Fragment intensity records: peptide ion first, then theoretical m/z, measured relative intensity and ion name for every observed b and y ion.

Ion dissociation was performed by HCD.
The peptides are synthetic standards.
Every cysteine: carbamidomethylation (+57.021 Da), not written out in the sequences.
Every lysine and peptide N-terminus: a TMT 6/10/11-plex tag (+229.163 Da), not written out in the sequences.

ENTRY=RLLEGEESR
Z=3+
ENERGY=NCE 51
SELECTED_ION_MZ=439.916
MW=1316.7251
* 175.1190=100 y1
* 193.6393=66 b1^2
* 250.1813=7 b2^2
* 262.1510=94 y2
* 306.7234=4 b3^2
* 371.2447=20 b4^2
* 386.2713=18 b1
* 391.1936=21 y3
* 399.7554=10 b5^2
* 464.2767=2 b6^2
* 499.3554=4 b2
* 520.2361=5 y4
* 577.2576=23 y5
* 612.4395=2 b3
* 706.3002=8 y6
* 741.4821=3 b4
* 819.3843=5 y7

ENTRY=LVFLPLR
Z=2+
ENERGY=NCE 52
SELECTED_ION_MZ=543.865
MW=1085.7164
* 175.1190=73 y1
* 288.2030=7 y2
* 343.2543=76 b1
* 385.2558=20 y3
* 442.3227=100 b2
* 498.3398=6 y4
* 589.3911=72 b3
* 645.4083=6 y5
* 702.4752=10 b4
* 744.4767=5 y6

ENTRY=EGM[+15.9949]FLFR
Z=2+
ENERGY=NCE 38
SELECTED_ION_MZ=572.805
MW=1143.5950
* 175.1190=100 y1
* 322.1874=9 y2
* 359.2128=23 b1
* 416.2343=11 b2
* 435.2714=4 y3
* 563.2697=17 b3
* 582.3398=9 y4
* 710.3381=15 b4
* 786.3967=2 y6
* 823.4221=5 b5
* 970.4905=2 b6

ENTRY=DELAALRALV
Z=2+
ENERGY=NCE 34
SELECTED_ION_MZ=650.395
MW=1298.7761
* 231.1703=22 y2
* 345.1971=51 b1
* 474.2397=49 b2
* 499.7953=100 b7^2
* 535.3138=27 b8^2
* 587.3238=26 b3
* 591.8558=32 b9^2
* 658.3609=60 b4
* 713.4669=23 y7
* 729.3980=91 b5
* 826.5509=30 y8
* 842.4821=17 b6
* 955.5935=42 y9

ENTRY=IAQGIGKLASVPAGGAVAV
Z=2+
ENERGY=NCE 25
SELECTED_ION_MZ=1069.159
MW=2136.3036
* 343.2543=8 b1
* 414.2914=4 b2
* 473.2718=1 y6
* 542.3500=5 b3
* 599.3714=2 b4
* 641.3617=71 y8
* 655.9316=6 b9^2
* 699.4477=8 b10^2
* 712.4555=7 b5
* 740.4301=6 y9
* 748.9819=50 b11^2
* 797.5082=2 b12^2
* 827.4622=3 y10
* 833.0268=17 b13^2
* 861.5375=9 b14^2
* 890.0483=9 b15^2
* 898.4993=2 y11
* 925.5668=41 b16^2
* 975.1010=100 b17^2
* 1010.6196=70 b18^2
* 1011.5833=2 y12
* 1126.7349=3 b7
* 1239.8190=4 b8
* 1310.8561=4 b9
* 1397.8881=4 b10
* 1425.8627=2 y14
* 1496.9564=22 b11
* 1595.9683=1 y16

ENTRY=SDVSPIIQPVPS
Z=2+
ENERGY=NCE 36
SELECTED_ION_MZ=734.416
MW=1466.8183
* 203.1026=100 y2
* 317.2022=2 b1
* 399.2238=2 y4
* 432.2292=14 b2
* 527.2824=2 y5
* 531.2976=13 b3
* 618.3297=38 b4
* 715.3824=4 b5
* 828.4664=73 b6
* 941.5505=37 b7
* 1069.6091=38 b8
* 1166.6619=2 b9
* 1265.7302=5 b10

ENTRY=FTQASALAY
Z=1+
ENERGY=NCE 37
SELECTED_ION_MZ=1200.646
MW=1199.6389
* 182.0812=1 y1
* 253.1183=1 y2
* 377.2386=51 b1
* 478.2863=44 b2
* 606.3448=85 b3
* 677.3820=66 b4
* 764.4140=100 b5
* 835.4511=61 b6
* 948.5352=23 b7
* 1019.5723=6 b8

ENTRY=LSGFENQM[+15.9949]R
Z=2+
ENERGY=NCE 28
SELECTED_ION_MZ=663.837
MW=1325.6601
* 175.1190=55 y1
* 322.1544=5 y2
* 343.2543=100 b1
* 430.2863=32 b2
* 450.2129=4 y3
* 487.3078=14 b3
* 564.2559=36 y4
* 634.3762=36 b4
* 693.2985=4 y5
* 763.4188=67 b5
* 877.4617=19 b6
* 897.3883=12 y7
* 984.4203=29 y8
* 1005.5203=20 b7
* 1152.5557=9 b8

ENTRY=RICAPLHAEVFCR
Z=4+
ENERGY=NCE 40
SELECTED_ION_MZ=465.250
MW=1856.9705
* 175.1190=23 y1
* 193.6393=4 b1^2
* 241.6126=1 y3^2
* 330.1967=12 b3^2
* 335.1496=11 y2
* 359.8778=7 b7^3
* 365.7152=31 b4^2
* 383.5569=2 b8^3
* 386.2713=2 b1
* 414.2416=98 b5^2
* 426.5710=3 b9^3
* 459.7162=4 y7^2
* 470.7836=100 b6^2
* 482.2180=23 y3
* 499.3554=3 b2
* 539.3131=8 b7^2
* 574.8317=2 b8^2
* 581.2864=29 y4
* 639.3529=1 b9^2
* 659.3860=2 b3
* 710.3290=24 y5
* 730.4232=13 b4
* 781.3661=28 y6
* 827.4759=3 b5
* 918.4250=3 y7
* 940.5600=9 b6

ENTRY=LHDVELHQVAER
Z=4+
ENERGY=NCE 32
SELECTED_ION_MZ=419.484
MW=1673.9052
* 175.1190=51 y1
* 237.6372=2 y4^2
* 240.6602=70 b2^2
* 298.1737=96 b3^2
* 304.1616=13 y2
* 343.2543=77 b1
* 347.7079=36 b4^2
* 358.5362=10 b7^3
* 370.1959=42 y6^2
* 375.1987=100 y3
* 401.2224=22 b8^3
* 412.2292=100 b5^2
* 426.7379=15 y7^2
* 444.8933=5 y11^3
* 468.7712=16 b6^2
* 474.2671=94 y4
* 480.3132=22 b2
* 491.2592=10 y8^2
* 537.3007=17 b7^2
* 540.7935=11 y9^2
* 595.3401=39 b3
* 598.3069=15 y10^2
* 601.3300=5 b8^2
* 602.3256=78 y5
* 650.8642=2 b9^2
* 694.4086=10 b4
* 739.3846=28 y6
* 823.4511=56 b5
* 852.4686=9 y7
* 936.5352=43 b6
* 981.5112=7 y8

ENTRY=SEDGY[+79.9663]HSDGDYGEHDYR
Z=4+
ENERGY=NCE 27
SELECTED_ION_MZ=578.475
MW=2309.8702
* 175.1190=2 y1
* 295.6377=18 y4^2
* 338.1823=37 y2
* 360.1590=3 y5^2
* 388.6697=5 y6^2
* 446.2448=3 b2
* 453.2092=7 y3
* 470.2014=80 y7^2
* 484.1921=12 y12^3
* 499.6945=22 b6^2
* 543.2106=6 b7^2
* 556.2256=14 y9^2
* 561.2718=21 b3
* 584.2092=45 y14^3
* 590.2681=12 y4
* 600.7240=16 b8^2
* 613.7391=7 y10^2
* 618.2932=5 b4
* 620.2300=4 b14^3
* 622.5515=4 y15^3
* 629.2347=5 b9^2
* 657.2551=22 y11^2
* 658.5723=54 b15^3
* 686.7482=100 b10^2
* 725.7845=3 y12^2
* 768.2799=7 b11^2
* 776.3322=3 y6
* 796.7906=9 b12^2
* 861.3229=21 b5